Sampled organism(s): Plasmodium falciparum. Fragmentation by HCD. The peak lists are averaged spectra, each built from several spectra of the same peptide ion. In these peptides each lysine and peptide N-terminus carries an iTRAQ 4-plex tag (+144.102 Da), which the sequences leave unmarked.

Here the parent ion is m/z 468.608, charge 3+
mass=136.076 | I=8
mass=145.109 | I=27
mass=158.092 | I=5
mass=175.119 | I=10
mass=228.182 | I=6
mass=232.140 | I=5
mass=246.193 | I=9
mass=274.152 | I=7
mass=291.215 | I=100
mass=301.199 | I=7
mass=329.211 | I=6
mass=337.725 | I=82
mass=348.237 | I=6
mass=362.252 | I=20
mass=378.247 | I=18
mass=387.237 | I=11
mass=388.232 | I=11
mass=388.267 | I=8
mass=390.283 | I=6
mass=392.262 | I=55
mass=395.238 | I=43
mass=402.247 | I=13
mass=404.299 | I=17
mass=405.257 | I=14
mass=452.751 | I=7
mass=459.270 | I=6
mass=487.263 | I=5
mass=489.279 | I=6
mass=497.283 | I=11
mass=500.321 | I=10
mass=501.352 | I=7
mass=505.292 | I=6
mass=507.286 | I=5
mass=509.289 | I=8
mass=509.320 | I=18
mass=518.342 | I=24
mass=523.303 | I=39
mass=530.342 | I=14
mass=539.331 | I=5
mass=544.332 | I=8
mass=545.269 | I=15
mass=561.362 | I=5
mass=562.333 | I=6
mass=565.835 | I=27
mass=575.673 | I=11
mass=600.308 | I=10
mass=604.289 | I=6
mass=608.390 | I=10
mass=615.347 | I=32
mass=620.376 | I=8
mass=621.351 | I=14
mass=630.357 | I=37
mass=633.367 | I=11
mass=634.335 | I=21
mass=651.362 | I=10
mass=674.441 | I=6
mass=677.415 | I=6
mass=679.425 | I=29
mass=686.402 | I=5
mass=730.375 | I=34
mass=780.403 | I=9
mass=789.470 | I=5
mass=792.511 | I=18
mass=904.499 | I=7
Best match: ELLDDLNKR, confident, 99%
Molecular formula: C55[13C]6H106N16[15N]2O19
Explained intensity: 34%
Ion assignments:
whole tag: 145.109
y(1)-NH3: 158.092
y(1): 175.119
b(1): 274.152
y(4)-NH3++: 329.211
y(4)++: 337.725
b(2): 387.237
y(5)++: 395.238
y(6)++: 452.751
b(3): 500.321
y(7)++: 509.289
y(3)-NH3: 544.332
y(3): 561.362
y(8)++: 565.835
b(4): 615.347
y(4): 674.441
b(5): 730.375
y(5): 789.470
y(6): 904.499